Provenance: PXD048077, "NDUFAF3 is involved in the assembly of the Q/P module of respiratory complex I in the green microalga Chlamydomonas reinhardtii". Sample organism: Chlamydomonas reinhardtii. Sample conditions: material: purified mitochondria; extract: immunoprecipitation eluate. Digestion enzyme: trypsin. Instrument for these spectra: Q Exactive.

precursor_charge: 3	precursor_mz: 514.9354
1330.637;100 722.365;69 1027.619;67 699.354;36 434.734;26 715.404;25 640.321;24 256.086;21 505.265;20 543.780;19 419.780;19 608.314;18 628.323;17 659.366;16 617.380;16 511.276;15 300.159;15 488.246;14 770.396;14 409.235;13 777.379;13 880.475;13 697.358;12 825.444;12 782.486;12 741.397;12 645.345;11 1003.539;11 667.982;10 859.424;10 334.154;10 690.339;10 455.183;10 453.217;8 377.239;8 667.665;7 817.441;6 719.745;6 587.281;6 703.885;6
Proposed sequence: VLDEAEVAAGRAEGR
Match probability: 0.90
PTMs: none; Theoretical neutral mass: 1541.7798 Da; Precursor mass error: +3.0 ppm; Intensity explained: 37%; Protein match: NADPH:adrenodoxin oxidoreductase, mitochondrial (CHLRE_13g562550v5, A0A2K3CZ17); Taxon: Chlamydomonas reinhardtii; Neutral mass: 1541.784 Da; Order not fixed by the main ion series: E4-A9, G10-R15
Fragment annotation:
| m/z | ion |
|---|---|
| 1330.637 | y13+ |
| 722.365 | y14++ |
| 699.354 | y7-NH3+ |
| 608.314 | y12++ |
| 628.323 | y6-NH3+ |
| 300.159 | internal AEV |
| 770.396 | y8-NH3+ |
| 645.345 | y6+ |